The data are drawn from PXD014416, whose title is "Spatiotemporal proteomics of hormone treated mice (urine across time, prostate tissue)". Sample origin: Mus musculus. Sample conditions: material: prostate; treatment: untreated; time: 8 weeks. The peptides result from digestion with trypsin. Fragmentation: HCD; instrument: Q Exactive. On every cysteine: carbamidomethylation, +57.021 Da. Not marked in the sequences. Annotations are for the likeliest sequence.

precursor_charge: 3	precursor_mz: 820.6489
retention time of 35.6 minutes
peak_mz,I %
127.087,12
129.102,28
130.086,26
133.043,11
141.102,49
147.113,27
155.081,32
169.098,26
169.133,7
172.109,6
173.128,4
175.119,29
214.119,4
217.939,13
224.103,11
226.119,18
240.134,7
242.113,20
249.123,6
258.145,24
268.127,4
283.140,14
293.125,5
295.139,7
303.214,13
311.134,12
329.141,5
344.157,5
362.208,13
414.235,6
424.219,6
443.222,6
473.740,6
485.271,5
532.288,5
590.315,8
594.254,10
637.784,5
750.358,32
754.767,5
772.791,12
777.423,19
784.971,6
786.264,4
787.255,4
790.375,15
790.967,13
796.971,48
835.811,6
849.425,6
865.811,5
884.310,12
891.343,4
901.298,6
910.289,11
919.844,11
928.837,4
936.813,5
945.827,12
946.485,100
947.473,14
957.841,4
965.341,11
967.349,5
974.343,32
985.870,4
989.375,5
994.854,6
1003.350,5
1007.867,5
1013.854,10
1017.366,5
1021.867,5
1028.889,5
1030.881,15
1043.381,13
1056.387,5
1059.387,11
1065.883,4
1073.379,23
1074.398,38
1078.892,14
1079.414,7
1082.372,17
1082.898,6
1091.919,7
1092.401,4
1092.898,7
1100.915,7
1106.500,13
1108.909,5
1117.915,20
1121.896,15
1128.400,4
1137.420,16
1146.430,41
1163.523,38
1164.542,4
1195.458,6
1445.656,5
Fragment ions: 147.113 = y1, 594.254 = y5, 790.375 = y7, 865.811 = y16^2+, 945.827 = y17^2+, 974.343 = y18^2+, 1030.881 = y19^2+, 1074.398 = y20^2+, 1117.915 = y21^2+, 1146.430 = y22^2+, 796.971 = y23^3+, 169.098 = b2, 226.119 = b3, 129.102 = y1-H2O, 130.086 = y1-NH3, 258.145 = y2-H2O, 965.341 = y18-H2O^2+, 1065.883 = y20-NH3^2+, 1108.909 = y21-H2O^2+, 1137.420 = y22-H2O^2+, 295.139 = b4-H2O, 141.102 = a2, 224.103 = internal PGS-H2O, 242.113 = internal PGS, 283.140 = internal GPQ, 133.043 = imm(C(cam))
Hits: {"APGSSLGCGEGCGPQGCPVCSAEK + a calcium ion in place of two protons (+37.947 Da) (site open)": "40%"}
Measured neutral mass: 2458.925 Da